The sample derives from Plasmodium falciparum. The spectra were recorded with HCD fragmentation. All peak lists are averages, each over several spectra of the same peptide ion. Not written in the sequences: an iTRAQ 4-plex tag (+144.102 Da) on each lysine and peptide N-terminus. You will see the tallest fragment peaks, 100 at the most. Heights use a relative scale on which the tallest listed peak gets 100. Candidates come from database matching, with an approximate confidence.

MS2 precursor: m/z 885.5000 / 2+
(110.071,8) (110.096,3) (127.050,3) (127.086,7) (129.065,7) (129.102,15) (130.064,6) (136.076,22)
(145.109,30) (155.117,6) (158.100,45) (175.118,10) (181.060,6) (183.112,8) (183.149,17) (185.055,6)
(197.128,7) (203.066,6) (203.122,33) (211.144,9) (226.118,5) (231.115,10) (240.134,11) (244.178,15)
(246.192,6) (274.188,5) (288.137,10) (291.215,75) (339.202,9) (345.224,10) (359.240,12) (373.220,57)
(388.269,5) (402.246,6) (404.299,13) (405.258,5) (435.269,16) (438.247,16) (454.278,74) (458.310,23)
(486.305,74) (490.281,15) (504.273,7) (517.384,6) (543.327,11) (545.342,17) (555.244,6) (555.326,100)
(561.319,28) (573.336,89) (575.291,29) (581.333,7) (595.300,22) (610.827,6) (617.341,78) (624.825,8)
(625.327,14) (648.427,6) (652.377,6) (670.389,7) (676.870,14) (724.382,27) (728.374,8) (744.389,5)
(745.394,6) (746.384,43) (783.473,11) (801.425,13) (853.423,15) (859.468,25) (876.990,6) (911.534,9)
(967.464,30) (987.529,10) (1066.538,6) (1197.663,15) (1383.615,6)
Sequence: VELSPIQIEYYK (0.99)
Modified residues: only the fixed ones
Chemical formula: C78[13C]6H132N16[15N]2O23
Monoisotopic mass: 1768.9855 Da
Annotated peaks: imm(Y) = 136.08; intact tag = 145.11; int PI-CO = 183.15; int PI = 211.14; b1 = 244.18; y1-NH3 = 274.19; y1 = 291.22; int PIQ = 339.20; a2 = 345.22; b2 = 373.22; y2 = 454.28; a3 = 458.31; b3 = 486.31; a4 = 545.34; b4-H2O = 555.33; b4 = 573.34; int PIQIE = 581.33; y3 = 617.34; b5-H2O = 652.38; b5 = 670.39; y4-H2O = 728.37; int PIQIEY = 744.39; y4 = 746.38; b6 = 783.47; y5 = 859.47; precursor-NH3^2+ = 876.99; b7 = 911.53; y6 = 987.53; y8 = 1197.66